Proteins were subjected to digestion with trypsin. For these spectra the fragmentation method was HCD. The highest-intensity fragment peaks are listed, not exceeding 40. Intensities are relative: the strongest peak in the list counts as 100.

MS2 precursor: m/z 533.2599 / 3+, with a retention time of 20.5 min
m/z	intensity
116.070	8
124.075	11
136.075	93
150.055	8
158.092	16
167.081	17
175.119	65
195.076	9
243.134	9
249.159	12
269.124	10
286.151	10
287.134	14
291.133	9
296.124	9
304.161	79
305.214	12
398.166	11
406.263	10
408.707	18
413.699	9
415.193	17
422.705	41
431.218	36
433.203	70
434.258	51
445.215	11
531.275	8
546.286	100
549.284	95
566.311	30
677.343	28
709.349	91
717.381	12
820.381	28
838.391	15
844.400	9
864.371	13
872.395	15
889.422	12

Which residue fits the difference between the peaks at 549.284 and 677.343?
Observed difference: 128.059. Matching residue: glutamine (Q). Residue mass: 128.059.

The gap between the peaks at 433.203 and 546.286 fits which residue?
Gap of 113.083 observed, consistent with residue mass 113.084 for leucine or isoleucine (L/I).

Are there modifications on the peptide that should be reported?
Yes. Mods: a TMTpro tag on the N-terminus and dehydration on T4.

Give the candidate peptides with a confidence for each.
(tmtpro)-EDQT(-h2o)EYLEER
Estimated confidence: probable

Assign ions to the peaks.
136.075 → immonium Y
158.092 → y1-NH3+
175.119 → y1+
243.134 → internal LE
286.151 → y2-H2O+
287.134 → y2-NH3+
304.161 → y2+
305.214 → whole tag
406.263 → a1+
415.193 → y3-H2O+
433.203 → y3+
434.258 → b1+
531.275 → b2-H2O+
546.286 → y4+
549.284 → b2+
677.343 → b3+
709.349 → y5+
820.381 → y6-H2O+
838.391 → y6+
872.395 → b5-NH3+
889.422 → b5+

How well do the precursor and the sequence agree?
Theoretical m/z 533.2603; mass error -0.8 ppm.

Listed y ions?
y1, y2, y3, y4, y5 and y6.